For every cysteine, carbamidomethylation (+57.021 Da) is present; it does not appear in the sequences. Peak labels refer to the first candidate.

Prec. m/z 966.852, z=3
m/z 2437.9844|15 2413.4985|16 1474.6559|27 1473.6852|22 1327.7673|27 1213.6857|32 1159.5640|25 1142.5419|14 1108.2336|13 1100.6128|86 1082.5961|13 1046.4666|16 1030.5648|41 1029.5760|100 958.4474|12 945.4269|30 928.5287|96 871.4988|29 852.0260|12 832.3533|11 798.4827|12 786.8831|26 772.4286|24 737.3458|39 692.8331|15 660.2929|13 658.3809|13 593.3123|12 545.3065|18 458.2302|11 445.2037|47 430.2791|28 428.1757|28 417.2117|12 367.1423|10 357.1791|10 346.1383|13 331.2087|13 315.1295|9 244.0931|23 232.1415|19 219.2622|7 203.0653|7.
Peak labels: 232.1415 y2, 331.2087 y3, 430.2791 y4, 545.3065 y5, 658.3809 y6, 772.4286 y7, 871.4988 y8, 928.5287 y9, 1029.5760 y10, 1100.6128 y11, 1213.6857 y12, 346.1383 b4, 445.2037 b5, 660.2929 b7, 832.3533 b9, 945.4269 b10, 1046.4666 b11, 1159.5640 b12, 1473.6852 b15, 1082.5961 y11-H2O, 428.1757 b5-NH3, 1142.5419 b12-NH3, 417.2117 a5, 244.0931 internal QD, 315.1295 internal QDA, 357.1791 internal IQD
ID: SGSNVSQGDITIQDAVLLATGVNIDVVGR - fairly high
Modified residues: none
Molecular formula: C122H208N36O45
Calculated monoisotopic mass: 2897.5094 Da
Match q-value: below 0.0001
Precursor neutral mass: 2897.534 Da
Residues the ladder does not order: S1-N4, S6-Q7, G8-D9, Q13-A15, V16-L17, G28-R29

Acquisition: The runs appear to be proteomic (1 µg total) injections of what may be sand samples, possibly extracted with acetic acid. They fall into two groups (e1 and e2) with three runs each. Apparently 1 µg total protein injected on a Q Exactive with a 12 cm column at room temperature; acetic acid may have been used in extraction. Protease for the digest: trypsin. Fragmentation type: HCD.